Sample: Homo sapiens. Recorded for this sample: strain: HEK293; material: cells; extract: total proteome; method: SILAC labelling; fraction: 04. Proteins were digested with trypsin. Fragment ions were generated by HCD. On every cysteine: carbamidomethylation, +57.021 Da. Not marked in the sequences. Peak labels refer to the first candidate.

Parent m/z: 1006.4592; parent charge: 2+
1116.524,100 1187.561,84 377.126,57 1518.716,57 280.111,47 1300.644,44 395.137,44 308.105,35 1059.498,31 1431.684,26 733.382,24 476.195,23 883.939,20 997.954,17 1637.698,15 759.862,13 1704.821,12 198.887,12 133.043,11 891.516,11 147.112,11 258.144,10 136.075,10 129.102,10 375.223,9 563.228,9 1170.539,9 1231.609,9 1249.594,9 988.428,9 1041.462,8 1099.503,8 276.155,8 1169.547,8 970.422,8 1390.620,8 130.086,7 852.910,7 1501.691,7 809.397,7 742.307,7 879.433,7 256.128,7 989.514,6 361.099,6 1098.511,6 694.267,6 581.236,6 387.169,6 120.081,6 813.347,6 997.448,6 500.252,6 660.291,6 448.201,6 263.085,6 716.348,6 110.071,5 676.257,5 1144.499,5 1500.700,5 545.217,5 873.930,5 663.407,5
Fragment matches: 120.081: imm(F); 129.102: y1-H2O; 130.086: y1-NH3; 133.043: a1; 147.112: y1; 258.144: y2-H2O; 276.155: y2; 280.111: a2; 308.105: b2; 375.223: y3; 377.126: b3-H2O; 395.137: b3; 476.195: b4-H2O; 563.228: b5-H2O; 581.236: b5; 694.267: b6-H2O; 716.348: y13++; 733.382: y6; 759.862: y14++; 809.397: y15++; 852.910: y16++; 997.448: p-H2O++; 997.954: p-NH3++; 1059.498: y9; 1098.511: y10-H2O; 1099.503: y10-NH3; 1116.524: y10; 1169.547: y11-H2O; 1170.539: y11-NH3; 1187.561: y11; 1300.644: y12; 1431.684: y13; 1500.700: y14-H2O; 1501.691: y14-NH3; 1518.716: y14; 1637.698: b15; 1704.821: y16
Peptide: CFSVSMLAGPNDRSDVEK
Match confidence: 0.99
Calculated mass: 2010.9139 Da
Mass error: -5.0 ppm
From protein: Ubiquitin recognition factor in ER-associated degradation protein 1 (UFD1, Q92890)
Residues: 25-42
Observed mass: 2010.904 Da
Stretches of unproven order: C1-F2, P10-D12, R13-D15